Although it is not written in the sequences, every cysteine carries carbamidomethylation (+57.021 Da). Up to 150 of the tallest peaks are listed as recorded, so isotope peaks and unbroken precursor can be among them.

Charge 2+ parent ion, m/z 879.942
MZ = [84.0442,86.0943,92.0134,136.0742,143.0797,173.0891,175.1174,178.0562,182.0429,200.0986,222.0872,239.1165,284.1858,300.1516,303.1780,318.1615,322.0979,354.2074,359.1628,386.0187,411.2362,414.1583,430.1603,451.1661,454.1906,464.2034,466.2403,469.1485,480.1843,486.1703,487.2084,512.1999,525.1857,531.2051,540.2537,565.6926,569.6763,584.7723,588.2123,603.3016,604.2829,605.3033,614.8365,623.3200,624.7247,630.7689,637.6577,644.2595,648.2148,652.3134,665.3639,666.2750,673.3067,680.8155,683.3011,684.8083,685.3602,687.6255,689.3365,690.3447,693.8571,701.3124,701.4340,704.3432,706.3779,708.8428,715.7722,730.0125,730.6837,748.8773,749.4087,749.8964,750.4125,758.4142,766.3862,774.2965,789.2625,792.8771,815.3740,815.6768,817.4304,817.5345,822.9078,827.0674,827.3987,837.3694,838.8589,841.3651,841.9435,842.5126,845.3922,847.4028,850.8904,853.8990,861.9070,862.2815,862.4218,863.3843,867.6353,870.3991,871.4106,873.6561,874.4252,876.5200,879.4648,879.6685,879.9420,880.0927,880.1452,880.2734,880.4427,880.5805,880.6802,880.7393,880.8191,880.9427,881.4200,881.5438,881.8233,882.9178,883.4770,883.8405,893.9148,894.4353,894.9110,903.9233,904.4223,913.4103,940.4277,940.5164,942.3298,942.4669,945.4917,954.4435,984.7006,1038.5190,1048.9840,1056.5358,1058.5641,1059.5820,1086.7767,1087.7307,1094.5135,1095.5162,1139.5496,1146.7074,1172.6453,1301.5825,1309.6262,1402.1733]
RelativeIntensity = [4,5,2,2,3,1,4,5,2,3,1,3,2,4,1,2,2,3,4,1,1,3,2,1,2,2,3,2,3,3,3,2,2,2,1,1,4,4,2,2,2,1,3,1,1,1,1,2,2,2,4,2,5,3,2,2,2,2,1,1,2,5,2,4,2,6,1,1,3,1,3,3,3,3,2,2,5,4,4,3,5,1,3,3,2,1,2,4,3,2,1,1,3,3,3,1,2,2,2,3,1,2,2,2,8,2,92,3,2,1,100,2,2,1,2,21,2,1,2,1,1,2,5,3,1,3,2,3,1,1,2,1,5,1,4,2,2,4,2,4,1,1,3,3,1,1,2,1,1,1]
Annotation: 84.04 [Imm-E-18]; 86.09 [Imm-L/I]; 136.07 [Imm-Y]; 175.12 [y1]; 303.18 [y2]; 430.16 [b4]; 466.24 [y3]; 531.21 [b5]; 603.30 [y4]; 614.84 [y10^2+]; 665.36 [y11^2+]; 683.30 [b7-18]; 685.36 [y12-17^2+]; 701.31 [b7]; 704.34 [y5]; 749.41 [y13-17^2+]; 792.88 [b14^2+]; 817.43 [y6]; 879.94 [precursor^2+]; 942.47 [b9]; 945.49 [y7]; 1038.52 [b10-17]; 1058.56 [y8]; 1139.55 [b11-17]
Peptide matches: {"DEQGTGILQITHYQR": "99%"}
Elemental formula: C75H119N23O26 | Calculated monoisotopic mass: 1757.8697 Da | Matched intensity: 29% | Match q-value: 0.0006

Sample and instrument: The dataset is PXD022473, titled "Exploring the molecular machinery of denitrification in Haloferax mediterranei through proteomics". The sample material stems from Haloferax mediterranei ATCC 33500. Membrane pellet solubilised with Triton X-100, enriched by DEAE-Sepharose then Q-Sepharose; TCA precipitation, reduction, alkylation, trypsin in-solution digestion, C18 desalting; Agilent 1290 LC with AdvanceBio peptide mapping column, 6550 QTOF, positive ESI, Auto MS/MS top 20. Experimental condition: strain: R-4 (ATCC 33500); material: membrane fraction (detergent micelles); genotype: wild type; treatment: anaerobic with 50 mM nitrate (denitrifying); time: 6 days anaerobic incubation; medium: 20% salt water with 0.5% yeast extract; extract: Triton X-100 solubilised membrane proteins; method: reversed-phase peptide LC, positive ESI QTOF, Auto MS/MS. Proteolysis was carried out with trypsin. Fragmentation: CID.